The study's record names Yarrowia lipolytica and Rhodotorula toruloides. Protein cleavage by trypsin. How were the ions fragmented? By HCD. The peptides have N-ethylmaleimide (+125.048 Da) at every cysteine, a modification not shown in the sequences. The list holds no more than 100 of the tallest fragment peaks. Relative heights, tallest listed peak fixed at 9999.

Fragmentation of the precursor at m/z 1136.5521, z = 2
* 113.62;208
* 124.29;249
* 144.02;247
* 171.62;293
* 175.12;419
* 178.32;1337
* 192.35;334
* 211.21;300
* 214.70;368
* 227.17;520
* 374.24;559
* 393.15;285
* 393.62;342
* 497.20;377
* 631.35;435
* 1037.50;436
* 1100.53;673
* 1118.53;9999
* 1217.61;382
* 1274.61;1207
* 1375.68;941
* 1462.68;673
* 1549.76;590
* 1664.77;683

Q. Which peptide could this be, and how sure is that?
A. LLFYADSSTGVPSSTDDLLDR 99%

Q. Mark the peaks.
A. 175.12: y1+; 631.35: y5+; 1118.53: y10+; 1217.61: y11+; 1274.61: y12+; 1375.68: y13+; 1462.68: y14+; 1549.76: y15+; 1664.77: y16+; 227.17: b2+; 374.24: b3+; 1100.53: y10-H2O+; 1037.50: b10-H2O+; 497.20: FYAD internal

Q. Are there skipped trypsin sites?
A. Count: 0.